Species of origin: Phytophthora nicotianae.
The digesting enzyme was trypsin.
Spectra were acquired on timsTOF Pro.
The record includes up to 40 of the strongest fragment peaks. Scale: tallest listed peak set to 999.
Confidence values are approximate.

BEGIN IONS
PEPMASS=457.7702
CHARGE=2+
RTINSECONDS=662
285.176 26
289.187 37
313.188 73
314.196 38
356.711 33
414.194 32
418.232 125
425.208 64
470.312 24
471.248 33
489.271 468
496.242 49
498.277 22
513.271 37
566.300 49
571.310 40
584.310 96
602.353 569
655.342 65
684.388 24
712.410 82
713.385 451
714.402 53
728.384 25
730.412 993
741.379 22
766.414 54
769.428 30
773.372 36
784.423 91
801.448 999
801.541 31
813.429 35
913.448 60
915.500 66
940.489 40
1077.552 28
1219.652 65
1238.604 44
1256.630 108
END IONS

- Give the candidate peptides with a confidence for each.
  IAQLAEAAK - secure

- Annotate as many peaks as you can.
  801.448 y8, 730.412 y7, 602.353 y6, 489.271 y5, 713.385 y7-NH3, 418.232 y4, 784.423 y8-NH3, 712.410 y7-H2O, 313.188 b3, 289.187 y3

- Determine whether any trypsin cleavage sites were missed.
  There are none.

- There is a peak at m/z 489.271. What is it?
  The peak at m/z 489.271 is the ion y5, which here means the last 5 residues (AEAAK), charge 1+.